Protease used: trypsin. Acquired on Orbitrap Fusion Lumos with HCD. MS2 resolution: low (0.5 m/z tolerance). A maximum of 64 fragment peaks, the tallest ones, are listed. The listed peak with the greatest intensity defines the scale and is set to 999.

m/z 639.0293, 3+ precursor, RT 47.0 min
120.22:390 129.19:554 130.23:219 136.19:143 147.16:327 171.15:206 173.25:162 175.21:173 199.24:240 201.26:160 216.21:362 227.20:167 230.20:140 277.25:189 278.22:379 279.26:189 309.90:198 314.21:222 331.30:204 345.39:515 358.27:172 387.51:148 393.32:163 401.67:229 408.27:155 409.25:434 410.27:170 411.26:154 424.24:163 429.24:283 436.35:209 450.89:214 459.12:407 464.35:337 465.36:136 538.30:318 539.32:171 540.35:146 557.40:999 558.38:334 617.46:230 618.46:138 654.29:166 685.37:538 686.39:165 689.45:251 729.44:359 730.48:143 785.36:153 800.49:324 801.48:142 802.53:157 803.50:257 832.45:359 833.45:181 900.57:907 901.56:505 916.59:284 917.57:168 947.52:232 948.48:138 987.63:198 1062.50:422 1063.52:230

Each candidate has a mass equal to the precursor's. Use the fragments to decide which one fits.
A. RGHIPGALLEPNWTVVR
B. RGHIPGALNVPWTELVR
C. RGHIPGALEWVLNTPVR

B

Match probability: 0.99
Peak assignments: a1 at 129.19 | y1 at 175.21 | b6++ at 309.90 | b7++ at 345.39 | a4 at 436.35 | b9++ at 459.12 | b4 at 464.35 | b4 13C at 465.36 | y5 at 617.46 | b7 at 689.45 | b8 at 802.53 | y6 at 803.50 | y7 at 900.57 | y7 13C at 901.56 | b9 at 916.59 | b9 13C at 917.57